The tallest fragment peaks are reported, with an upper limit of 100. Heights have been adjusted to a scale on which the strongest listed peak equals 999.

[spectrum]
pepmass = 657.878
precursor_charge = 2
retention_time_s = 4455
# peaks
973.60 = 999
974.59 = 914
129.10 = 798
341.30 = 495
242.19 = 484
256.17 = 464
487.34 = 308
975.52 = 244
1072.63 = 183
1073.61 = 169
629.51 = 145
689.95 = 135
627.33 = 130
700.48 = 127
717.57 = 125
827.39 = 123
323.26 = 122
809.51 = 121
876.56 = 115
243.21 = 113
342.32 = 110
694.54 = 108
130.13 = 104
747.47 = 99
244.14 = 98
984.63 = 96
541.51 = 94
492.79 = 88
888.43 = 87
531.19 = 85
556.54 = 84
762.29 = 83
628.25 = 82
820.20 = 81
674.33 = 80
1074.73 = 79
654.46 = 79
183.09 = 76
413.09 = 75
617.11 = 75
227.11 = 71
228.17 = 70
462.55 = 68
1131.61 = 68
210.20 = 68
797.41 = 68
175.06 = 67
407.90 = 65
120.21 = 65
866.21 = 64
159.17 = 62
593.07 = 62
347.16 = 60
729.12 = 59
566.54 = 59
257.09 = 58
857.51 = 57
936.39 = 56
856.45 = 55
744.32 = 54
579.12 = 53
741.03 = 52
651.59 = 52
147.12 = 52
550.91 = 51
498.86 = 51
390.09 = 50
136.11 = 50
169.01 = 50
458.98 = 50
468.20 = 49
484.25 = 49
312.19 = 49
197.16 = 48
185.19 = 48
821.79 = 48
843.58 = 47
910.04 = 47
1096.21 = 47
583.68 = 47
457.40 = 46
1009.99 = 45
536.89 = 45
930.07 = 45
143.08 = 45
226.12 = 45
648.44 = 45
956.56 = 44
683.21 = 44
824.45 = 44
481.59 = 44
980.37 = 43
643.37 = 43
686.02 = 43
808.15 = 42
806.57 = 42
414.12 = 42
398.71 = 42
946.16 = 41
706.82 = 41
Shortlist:
1) LKVPEWVDTVK at M+1 | 0.90
2) NKPVFYPKPPK | 0.05
The fragments do not clearly separate these candidates.
Mods: none
Formula: C62H100N14O17
Explained intensity: 34%
Cleavages seen: 5 of 10
Precursor neutral mass: 1313.741 Da (M+1 peak)
Order taken from the database: L1-K2, W6-V10
Annotated peaks (first sequence): 129.10 y1-H2O, 147.12 y1, 159.17 immonium W, 242.19 b2, 323.26 b3-H2O, 341.30 b3, 487.34 y8++, 536.89 y9++, 747.47 y6, 876.56 y7, 956.56 y8-NH3, 973.60 y8, 1072.63 y9

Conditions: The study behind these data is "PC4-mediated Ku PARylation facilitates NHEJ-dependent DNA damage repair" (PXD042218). The analysed material came from Homo sapiens. Huh7 lysates immunoprecipitated with PC4 antibody; proteins reduced (DTT), alkylated (iodoacetamide), trypsin-digested, desalted on C18 ZipTips; nanoLC (EASY-nLC 1000) MS/MS on Orbitrap Fusion; Proteome Discoverer search against Swiss-Prot human. Recorded for this sample: strain: Huh7; material: cell lysate; treatment: immunoprecipitation with anti-PC4 antibody; extract: anti-PC4 immunoprecipitate. enzyme=trypsin. Run on Orbitrap Fusion, fragmented with HCD. The fragment scans are low resolution (about ±0.5 m/z).